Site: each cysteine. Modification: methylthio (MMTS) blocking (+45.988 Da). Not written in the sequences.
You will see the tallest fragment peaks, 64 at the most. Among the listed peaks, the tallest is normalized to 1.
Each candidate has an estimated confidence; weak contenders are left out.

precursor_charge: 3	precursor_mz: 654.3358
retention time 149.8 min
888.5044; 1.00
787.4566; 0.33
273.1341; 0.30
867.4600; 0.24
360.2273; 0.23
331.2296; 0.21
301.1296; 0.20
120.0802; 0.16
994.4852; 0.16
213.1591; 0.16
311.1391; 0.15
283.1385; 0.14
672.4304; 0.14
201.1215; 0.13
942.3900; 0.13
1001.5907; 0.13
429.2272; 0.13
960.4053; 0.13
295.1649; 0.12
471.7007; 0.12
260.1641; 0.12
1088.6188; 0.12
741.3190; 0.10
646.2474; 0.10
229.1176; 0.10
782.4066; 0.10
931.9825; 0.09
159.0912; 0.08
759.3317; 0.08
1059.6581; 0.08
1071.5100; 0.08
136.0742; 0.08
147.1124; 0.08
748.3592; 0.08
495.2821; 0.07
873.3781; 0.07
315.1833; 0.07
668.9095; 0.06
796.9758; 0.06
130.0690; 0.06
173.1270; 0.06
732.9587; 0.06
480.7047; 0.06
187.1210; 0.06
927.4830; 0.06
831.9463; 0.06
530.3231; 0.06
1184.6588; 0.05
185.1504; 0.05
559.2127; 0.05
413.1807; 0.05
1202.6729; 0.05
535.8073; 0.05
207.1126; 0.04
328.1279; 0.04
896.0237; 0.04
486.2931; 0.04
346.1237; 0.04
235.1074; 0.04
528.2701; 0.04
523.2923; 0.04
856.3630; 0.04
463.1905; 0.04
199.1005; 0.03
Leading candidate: NWEESLNSLTDDLIALK
Estimated confidence: almost certain, 99%
Modified residues: none
Chemical formula: C86H137N21O31
Share of listed intensity explained: 50%
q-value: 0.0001
Order not fixed by the main ion series: N1-W2, D12-L16
Annotation: [(147.1124, "y1+"), (672.4304, "y6+"), (787.4566, "y7+"), (888.5044, "y8+"), (1001.5907, "y9+"), (1088.6188, "y10+"), (1202.6729, "y11+"), (301.1296, "b2+"), (559.2127, "b4+"), (646.2474, "b5+"), (759.3317, "b6+"), (873.3781, "b7+"), (960.4053, "b8+"), (535.8073, "y10-H2O++"), (1184.6588, "y11-H2O+"), (741.3190, "b6-H2O+"), (942.3900, "b8-H2O+"), (273.1341, "a2+"), (173.1270, "int(SL-CO)"), (201.1215, "int(SL)"), (229.1176, "int(DL)"), (346.1237, "int(EES)"), (159.0912, "immonium W")]

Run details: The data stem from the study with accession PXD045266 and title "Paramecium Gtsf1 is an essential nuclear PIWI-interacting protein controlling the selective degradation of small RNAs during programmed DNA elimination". The origin of the sample is Paramecium triaurelia. Recorded for this sample: strain: 51; material: whole cells; time: about 1.5 h before onset of autogamy; extract: anti-FLAG immunoprecipitation. Digestion of the proteins employed trypsin. Mass spectrometer used: LTQ Orbitrap Elite.